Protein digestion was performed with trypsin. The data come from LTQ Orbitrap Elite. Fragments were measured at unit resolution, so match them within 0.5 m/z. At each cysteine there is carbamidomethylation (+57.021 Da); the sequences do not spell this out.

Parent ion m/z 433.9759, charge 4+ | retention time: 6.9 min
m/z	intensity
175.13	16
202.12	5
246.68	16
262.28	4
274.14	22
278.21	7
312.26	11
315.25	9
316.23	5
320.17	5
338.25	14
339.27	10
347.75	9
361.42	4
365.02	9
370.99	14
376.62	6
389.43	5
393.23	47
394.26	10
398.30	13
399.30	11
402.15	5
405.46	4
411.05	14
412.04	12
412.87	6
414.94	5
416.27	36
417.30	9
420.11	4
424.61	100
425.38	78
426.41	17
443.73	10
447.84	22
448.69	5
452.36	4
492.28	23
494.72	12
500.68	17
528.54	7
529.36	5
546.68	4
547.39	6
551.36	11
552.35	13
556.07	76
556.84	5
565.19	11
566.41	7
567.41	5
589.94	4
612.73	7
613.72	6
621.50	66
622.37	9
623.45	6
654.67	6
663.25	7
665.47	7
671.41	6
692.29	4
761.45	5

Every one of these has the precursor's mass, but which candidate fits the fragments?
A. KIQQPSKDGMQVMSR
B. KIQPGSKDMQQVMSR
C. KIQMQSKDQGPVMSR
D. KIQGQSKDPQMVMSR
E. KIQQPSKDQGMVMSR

It's D: KIQGQSKDPQMVMSR. Matches (b and y ions) = 12 for A, 9 for B, 12 for C, 18 for D and 14 for E.

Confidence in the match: confident
Explained peaks:
175.13,y1 +R
262.28,y2 +S
393.23,y3 +M
492.28,y4 +V
246.68,y4(2+)
312.26,y5(2+) +M
424.61,y7(2+) +PQ
589.94,y10(2+) +SKD
443.73,b8(2+)
556.07,b10(2+) +PQ
370.99,b10(3+)
621.50,b11(2+) +M
447.84,b12(3+) +V
394.26,y3+i